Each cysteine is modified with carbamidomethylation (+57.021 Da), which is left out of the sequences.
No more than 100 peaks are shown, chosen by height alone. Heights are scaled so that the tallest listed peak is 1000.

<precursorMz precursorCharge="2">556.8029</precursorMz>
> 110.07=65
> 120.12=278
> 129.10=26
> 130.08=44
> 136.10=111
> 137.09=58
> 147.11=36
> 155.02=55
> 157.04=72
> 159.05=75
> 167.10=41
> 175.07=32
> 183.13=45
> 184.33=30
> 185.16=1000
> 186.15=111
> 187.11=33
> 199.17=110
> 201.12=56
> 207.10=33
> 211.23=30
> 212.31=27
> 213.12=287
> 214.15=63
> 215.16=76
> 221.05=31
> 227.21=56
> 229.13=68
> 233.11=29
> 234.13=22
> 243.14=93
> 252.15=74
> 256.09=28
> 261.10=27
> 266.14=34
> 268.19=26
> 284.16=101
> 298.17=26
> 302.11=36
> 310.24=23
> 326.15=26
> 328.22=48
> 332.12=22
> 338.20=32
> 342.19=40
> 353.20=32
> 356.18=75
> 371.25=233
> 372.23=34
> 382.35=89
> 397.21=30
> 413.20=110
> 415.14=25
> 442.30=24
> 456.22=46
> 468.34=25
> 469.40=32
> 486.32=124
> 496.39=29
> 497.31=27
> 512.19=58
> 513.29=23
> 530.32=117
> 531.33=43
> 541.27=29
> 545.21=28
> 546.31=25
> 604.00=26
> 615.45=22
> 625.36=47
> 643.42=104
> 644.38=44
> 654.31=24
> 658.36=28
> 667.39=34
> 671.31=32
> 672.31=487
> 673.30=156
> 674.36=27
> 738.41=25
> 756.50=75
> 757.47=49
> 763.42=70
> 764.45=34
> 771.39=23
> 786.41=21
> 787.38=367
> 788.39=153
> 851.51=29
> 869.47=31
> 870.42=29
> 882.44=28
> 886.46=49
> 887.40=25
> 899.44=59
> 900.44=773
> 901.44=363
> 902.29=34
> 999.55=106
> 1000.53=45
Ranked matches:
- LVLDWDSVR[+10.0083]: 99%
Modifications: a heavy SILAC label on R9; Chemical formula: C44[13C]6H79N9[15N]4O15; Monoisotopic mass: 1111.5901 Da; Bonds covered: 7 of 8; From protein: Rho GTPase-activating protein 17 (ARHGAP17, Q68EM7); Taxon: Homo sapiens; Measured neutral mass: 1111.591 Da
Fragment ions: imm W (159.05) | y(1)-H2O (167.10) | y(1) or a(2) (185.16) | b(2) (213.12) | y(2) (284.16) | a(3) (298.17) | y(3)-H2O (353.20) | y(3) (371.25) | y(3) iso1 (372.23) | y(4)-H2O (468.34) | y(4) (486.32) | y(5)-H2O (654.31) | y(5) (672.31) | y(5) iso1 (673.30) | y(6) (787.38) | y(6) iso1 (788.39) | y(7)-H2O (882.44) | y(7) (900.44) | y(7) iso1 (901.44) | y(8) (999.55) | y(8) iso1 (1000.53)

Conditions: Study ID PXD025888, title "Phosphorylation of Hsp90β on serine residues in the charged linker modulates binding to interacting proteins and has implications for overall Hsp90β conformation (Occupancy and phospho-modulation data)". The sample comes from Homo sapiens. Human Hsp90β phosphorylation at two linker serines was measured in cultured cell lines by targeted mass spectrometry, and compared across stresses, drugs and cellular compartments. Wild type and a non-phosphorylatable double alanine mutant were also compared for interacting proteins. Instrument used: Orbitrap Fusion. Low-resolution MS/MS; allow 0.5 m/z on fragment masses.